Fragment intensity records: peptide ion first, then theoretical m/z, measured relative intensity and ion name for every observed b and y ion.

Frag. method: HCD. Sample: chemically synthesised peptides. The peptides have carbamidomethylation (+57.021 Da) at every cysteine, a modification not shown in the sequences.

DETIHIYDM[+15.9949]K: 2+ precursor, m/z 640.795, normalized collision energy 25
147.113 16 y1
245.077 21 b2
294.148 100 y2
346.124 35 b3
409.175 12 y3
411.694 13 y6++
459.209 6 b4
468.236 10 y7++
494.225 16 b8++
518.760 38 y8++
572.238 32 y4
583.282 19 y9++
596.267 39 b5
685.323 29 y5
709.352 29 b6
822.381 69 y6
872.415 13 b7
935.466 9 y7
987.442 100 b8
1036.513 9 y8
1134.477 7 b9

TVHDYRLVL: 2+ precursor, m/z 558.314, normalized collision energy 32
132.102 8 y1
201.123 5 b2
231.170 1 y2
338.182 9 b3
386.690 5 b6++
443.233 7 b7++
453.209 3 b4
458.256 100 y7++
492.767 5 b8++
500.355 1 y4
507.790 4 y8++
663.419 32 y5
772.374 2 b6
778.446 39 y6
885.458 1 b7
915.505 42 y7

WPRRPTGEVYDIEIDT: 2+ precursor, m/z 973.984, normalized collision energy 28
490.757 2 b8++
596.342 3 b4
621.823 3 b10++
679.336 95 b11++
735.878 5 b12++
800.399 22 b13++
832.418 7 y14++
856.941 6 b14++
880.944 3 y15++
914.455 100 b15++

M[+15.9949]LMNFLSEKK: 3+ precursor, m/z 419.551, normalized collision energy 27
147.113 16 y1
246.145 13 y4++
261.127 7 b2
275.208 24 y2
302.687 7 y5++
376.221 9 y6++
392.167 5 b3
404.250 7 y3
433.243 7 y7++
491.282 100 y4
498.763 11 y8++
506.210 17 b4
604.366 19 y5
653.279 17 b5
751.435 10 y6
865.478 8 y7

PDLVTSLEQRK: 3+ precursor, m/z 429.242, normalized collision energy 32
147.113 18 y1
213.087 65 b2
216.140 3 y3++
280.661 4 y4++
303.214 9 y2
326.171 55 b3
337.203 21 y5++
380.719 24 y6++
425.239 23 b4
431.272 46 y3
480.777 33 y8++
526.287 8 b5
537.319 18 y9++
560.315 95 y4
570.306 3 b10++
594.833 30 y10++
613.319 9 b6
673.399 44 y5
760.431 66 y6
861.479 100 y7
960.547 22 y8

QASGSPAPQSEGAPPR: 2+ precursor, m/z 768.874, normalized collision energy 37
175.119 6 y1
200.103 13 b2
272.172 3 y2
287.135 3 b3
344.156 2 b4
369.224 32 y3
421.212 1 y8++
431.188 4 b5
440.262 3 y4
469.738 21 y9++
497.283 25 y5
505.257 1 y10++
553.783 3 y11++
597.299 1 y12++
599.278 2 b7
626.326 6 y6
713.358 22 y7
824.390 2 b9
841.416 7 y8
938.469 85 y9
1009.506 13 y10
1106.559 100 y11
1193.591 10 y12
1250.612 15 y13
1337.644 28 y14
1408.682 3 y15

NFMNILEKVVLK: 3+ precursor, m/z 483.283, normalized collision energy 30
147.113 31 y1
260.197 21 y2
262.119 14 b2
293.718 5 y5++
358.239 5 y6++
359.265 16 y3
393.159 8 b3
414.781 19 y7++
458.334 16 y4
471.323 21 y8++
528.345 85 y9++
586.429 15 y5
593.865 100 y10++
620.286 2 b5
667.399 21 y11++
715.471 32 y6
828.555 54 y7
941.639 13 y8
1055.682 11 y9

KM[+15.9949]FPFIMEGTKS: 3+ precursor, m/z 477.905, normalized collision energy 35
106.050 59 y1
234.145 69 y2
260.633 4 b4++
261.132 21 y5++
276.138 7 b2
326.652 13 y6++
334.167 2 b5++
335.193 14 y3
383.194 3 y7++
392.214 90 y4
423.206 56 b3
520.259 36 b4
521.257 92 y5
652.297 83 y6
652.307 83 y11++
667.327 100 b5
765.381 12 y7
780.411 37 b6
911.452 3 b7
912.450 3 y8

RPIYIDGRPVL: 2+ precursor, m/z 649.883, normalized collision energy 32
231.170 1 y2
254.161 2 b2
328.223 12 y3
367.245 2 b3
486.275 50 b8++
530.309 3 b4
541.346 100 y5
571.832 3 y10++
584.335 16 b10++
643.393 6 b5
656.373 2 y6
758.420 90 b6
769.457 4 y7
815.441 7 b7
932.520 11 y8
971.542 2 b8
1045.604 5 y9
1142.657 39 y10

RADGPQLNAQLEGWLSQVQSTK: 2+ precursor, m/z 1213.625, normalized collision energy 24
228.146 9 b2
248.160 4 y2
335.193 16 y3
343.172 100 b3
463.251 16 y4
562.320 12 y5
625.305 6 b6
690.378 6 y6
738.389 6 b7
777.410 15 y7
852.432 5 b8
890.494 9 y8
923.469 5 b9
1051.528 4 b10
1133.595 16 y10
1164.612 7 b11
1293.655 15 b12
1350.676 3 b13
1536.755 5 b14
1574.817 3 y14
1649.839 3 b15